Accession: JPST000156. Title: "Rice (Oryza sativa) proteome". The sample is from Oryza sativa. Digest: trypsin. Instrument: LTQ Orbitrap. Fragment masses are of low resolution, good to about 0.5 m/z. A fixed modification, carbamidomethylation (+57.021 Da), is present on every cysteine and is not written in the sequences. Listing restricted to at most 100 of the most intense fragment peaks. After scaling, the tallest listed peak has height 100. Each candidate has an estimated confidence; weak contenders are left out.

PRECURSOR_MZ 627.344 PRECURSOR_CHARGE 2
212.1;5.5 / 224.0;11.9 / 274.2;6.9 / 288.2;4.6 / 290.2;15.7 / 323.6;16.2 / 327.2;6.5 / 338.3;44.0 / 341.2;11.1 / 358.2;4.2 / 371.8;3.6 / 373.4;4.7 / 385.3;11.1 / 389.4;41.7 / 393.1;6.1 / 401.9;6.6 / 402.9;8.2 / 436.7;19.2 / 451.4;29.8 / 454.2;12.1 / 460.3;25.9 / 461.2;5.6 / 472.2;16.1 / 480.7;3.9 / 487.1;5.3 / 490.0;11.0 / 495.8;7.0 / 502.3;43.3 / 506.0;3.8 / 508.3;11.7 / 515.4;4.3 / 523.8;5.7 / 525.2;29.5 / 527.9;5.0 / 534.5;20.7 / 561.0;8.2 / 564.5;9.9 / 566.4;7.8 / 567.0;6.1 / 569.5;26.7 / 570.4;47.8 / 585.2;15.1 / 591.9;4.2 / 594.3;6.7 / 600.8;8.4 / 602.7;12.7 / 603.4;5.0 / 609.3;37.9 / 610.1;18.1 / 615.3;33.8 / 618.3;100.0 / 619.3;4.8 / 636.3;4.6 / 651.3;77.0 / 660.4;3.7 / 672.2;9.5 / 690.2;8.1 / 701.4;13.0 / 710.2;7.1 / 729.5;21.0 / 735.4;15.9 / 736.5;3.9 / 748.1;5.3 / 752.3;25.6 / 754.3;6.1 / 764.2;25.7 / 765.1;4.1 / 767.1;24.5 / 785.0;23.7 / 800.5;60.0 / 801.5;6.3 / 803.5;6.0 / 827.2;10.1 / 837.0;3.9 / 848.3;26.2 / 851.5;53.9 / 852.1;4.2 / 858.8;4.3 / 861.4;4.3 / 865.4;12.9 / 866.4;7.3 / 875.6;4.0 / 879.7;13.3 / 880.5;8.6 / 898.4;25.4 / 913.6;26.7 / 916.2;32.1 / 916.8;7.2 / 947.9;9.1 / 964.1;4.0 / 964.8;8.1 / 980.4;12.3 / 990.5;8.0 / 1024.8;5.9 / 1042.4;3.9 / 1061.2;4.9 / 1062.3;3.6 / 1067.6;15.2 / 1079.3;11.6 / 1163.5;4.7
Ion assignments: 290.2 is y2 | 389.4 is y3 | 502.3 is y4 | 615.3 is y5 | 729.5 is y6 | 800.5 is y7 | 913.6 is y8 | 1042.4 is y9 | 570.4 is y10^2+ | 212.1 is b2 | 341.2 is b3 | 454.2 is b4 | 525.2 is b5 | 752.3 is b7 | 865.4 is b8 | 508.3 is b5-NH3 | 735.4 is b7-NH3 | 618.3 is precursor-H2O^2+ | 736.5 is b7-NH3 isotope | 801.5 is y7 isotope | 866.4 is b8 isotope
Hits:
* NPELANLIVDR: almost certain, 99%
Modified residues: none
Calculated mass: 1252.6776 Da
Share of listed intensity explained: 36%
Measured neutral mass: 1252.673 Da
Order taken from the database: D10-R11